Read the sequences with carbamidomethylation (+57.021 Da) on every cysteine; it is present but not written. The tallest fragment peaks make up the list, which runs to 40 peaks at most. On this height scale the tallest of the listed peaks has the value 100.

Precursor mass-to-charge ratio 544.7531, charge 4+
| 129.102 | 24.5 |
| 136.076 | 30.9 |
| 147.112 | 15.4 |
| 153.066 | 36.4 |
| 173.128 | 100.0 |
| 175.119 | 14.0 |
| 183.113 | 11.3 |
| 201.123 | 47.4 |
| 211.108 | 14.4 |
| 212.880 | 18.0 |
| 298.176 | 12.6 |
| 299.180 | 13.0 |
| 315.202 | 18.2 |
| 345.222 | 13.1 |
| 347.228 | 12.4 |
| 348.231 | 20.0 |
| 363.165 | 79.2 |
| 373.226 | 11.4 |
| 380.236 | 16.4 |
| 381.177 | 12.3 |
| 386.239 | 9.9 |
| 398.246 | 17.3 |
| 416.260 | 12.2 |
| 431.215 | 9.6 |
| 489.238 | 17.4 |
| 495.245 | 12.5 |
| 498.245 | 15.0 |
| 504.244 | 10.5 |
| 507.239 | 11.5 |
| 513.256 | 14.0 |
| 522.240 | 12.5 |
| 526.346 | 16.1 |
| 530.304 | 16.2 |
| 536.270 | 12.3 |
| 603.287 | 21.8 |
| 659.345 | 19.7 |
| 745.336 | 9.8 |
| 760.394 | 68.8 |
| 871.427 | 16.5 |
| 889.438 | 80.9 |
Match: MKLPEHPEGGEPEDDEAPAK
How sure: good, 90%
Modifications: none | Molecular formula: C92H142N24O35S | Theoretical neutral mass: 2174.9790 Da | Precursor mass error: +2.0 ppm | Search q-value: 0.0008 | Taxon: Homo sapiens
Peak annotations:
y1 147.112
y3 315.202
y4 386.239
y7 745.336
b3 373.226
b11++ 603.287
y1-H2O 129.102
y2-NH3 201.123
y3-NH3 298.176
Probable co-eluting peptide: SLETENAGLR (2+, m/z 545.28): y1 175.119, y3 345.222, y4 416.260, b4 431.215, y5 530.304, y6 659.345, y7 760.394, y8 889.438

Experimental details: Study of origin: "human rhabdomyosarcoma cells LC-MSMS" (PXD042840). The specimen is from Homo sapiens. Experimental condition: strain: RD cell line; EV-A71 strain H; material: cells; medium: DMEM with 2% FBS; treatment: EV-A71 infection + vehicle (PBS); dose: MOI 0.01; time: 24 h. Enzymatic digestion was performed using trypsin. The measurements used Q Exactive HF as the mass spectrometer and HCD for fragmentation.